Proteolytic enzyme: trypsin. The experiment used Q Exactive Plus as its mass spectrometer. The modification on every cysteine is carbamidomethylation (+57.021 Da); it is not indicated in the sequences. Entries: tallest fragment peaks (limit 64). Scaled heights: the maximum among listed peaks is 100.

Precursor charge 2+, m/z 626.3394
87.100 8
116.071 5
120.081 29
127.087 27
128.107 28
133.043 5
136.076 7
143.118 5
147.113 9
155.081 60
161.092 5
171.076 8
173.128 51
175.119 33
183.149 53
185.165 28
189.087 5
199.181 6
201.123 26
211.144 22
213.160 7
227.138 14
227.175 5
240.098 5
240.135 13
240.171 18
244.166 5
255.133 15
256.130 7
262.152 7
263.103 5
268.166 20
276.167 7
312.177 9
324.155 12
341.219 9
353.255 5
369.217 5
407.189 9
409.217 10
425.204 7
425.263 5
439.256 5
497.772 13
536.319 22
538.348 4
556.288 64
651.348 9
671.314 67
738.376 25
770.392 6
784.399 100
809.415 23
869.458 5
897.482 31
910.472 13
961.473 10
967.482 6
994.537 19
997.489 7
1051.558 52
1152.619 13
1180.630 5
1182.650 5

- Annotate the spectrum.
  y1 +R: 175.119
y2 +S: 262.152
y3 +F: 409.217
y4 +F: 556.288
y5 +D: 671.314
y6 +L: 784.399
y7 +I: 897.482
y8 +P: 994.537
y8(2+): 497.772
y9 +G: 1051.558
b2 +VT: 201.123
b3-18: 240.135
a2: 173.128
int. GP-28: 127.087
int. GP: 155.081
int. PI-28: 183.149
int. IL-28: 199.181
int. PI: 211.144
int. IL: 227.175
int. TGP: 256.130
int. DF: 263.103
int. GPI: 268.166
int. PILD: 439.256
imm(F): 120.081

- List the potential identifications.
  VTGPILDFFSR [very strong, 99%]

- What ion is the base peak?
  m/z 784.399 is identified as y6, representing the last 6 residues (LDFFSR), charge 1+.

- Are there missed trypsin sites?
  No site was missed.